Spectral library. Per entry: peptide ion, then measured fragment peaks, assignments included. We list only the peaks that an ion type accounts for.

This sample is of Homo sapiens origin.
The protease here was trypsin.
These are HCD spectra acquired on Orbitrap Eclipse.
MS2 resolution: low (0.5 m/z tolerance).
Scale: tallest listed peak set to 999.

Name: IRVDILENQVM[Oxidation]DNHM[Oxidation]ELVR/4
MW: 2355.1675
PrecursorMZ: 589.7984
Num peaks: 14
175.08 103 y(1)
484.31 644 b(4)
485.30 148 b(4)+i
515.26 109 y(8)^2
516.34 110 y(4)
597.42 999 b(5)
598.34 327 b(5)+i
638.27 277 y(10)^2
710.52 732 b(6)
711.47 265 b(6)+i
759.32 150 y(12)^2
823.88 114 y(13)^2
839.48 330 b(7)
953.52 133 b(8)
Probability correct: 99%

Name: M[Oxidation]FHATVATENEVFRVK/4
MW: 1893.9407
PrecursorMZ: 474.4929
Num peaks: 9
402.29 433 y(3)
432.18 390 b(3)
503.13 402 b(4) or b(9)^2
549.36 999 y(4)
561.31 647 y(9)^2
596.79 706 y(10)^2
604.25 408 b(5)
648.42 814 y(5)
891.46 472 y(7)
Probability correct: 99%

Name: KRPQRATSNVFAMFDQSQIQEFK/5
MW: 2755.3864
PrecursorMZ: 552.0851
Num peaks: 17
294.22 260 y(2)
423.21 244 y(3)
504.28 202 y(8)^2
520.28 922 b(9)^2
569.79 999 b(10)^2
643.31 409 b(11)^2
646.28 225 y(5)-H2O
664.36 429 y(5)
665.40 216 y(5)+i
678.80 852 b(12)^2
744.36 564 b(13)^2
775.36 173 y(6)-NH3
792.37 210 y(6)
817.89 176 b(14)^2
875.44 146 b(15)^2
879.41 297 y(7)
880.44 213 y(7)+i
Probability correct: 99%